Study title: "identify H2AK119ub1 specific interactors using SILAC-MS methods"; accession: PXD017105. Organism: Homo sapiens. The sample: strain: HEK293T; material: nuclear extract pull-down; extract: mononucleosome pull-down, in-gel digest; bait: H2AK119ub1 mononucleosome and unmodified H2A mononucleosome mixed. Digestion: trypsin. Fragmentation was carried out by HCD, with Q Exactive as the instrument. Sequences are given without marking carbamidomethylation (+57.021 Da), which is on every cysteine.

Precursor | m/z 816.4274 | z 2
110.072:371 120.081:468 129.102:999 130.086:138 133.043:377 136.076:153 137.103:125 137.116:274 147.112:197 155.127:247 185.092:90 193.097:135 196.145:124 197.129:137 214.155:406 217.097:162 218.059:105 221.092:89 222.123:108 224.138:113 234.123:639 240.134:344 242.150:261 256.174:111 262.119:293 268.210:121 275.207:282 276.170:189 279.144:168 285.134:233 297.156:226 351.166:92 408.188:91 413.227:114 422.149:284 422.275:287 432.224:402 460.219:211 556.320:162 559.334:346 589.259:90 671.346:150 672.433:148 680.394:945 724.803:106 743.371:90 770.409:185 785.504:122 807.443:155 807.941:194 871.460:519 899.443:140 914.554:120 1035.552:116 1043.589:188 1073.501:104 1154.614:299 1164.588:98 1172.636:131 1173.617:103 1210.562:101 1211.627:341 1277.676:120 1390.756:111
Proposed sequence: [Gln->pyro-Glu]-QKGYEEEIIHFKK, almost certain
Mods: cyclisation to pyroglutamate on the N-terminus; Error: +2.9 ppm; Intensity explained: 42%; Bonds covered: 10 of 12; Observed mass: 1630.840 Da
Fragment annotation: 110.072 immonium H, 120.081 immonium F, 129.102 y1-H2O, 130.086 y1-NH3, 136.076 immonium Y, 147.112 y1, 222.123 b2-H2O, 240.134 b2, 275.207 y2, 279.144 b3-H2O, 297.156 b3, 413.227 internal HFK, 422.275 y3, 432.224 a4, 460.219 b4, 559.334 y4, 589.259 b5, 743.371 b12²⁺, 785.504 y6, 914.554 y7, 1043.589 y8, 1154.614 y9-H2O, 1172.636 y9, 1210.562 b10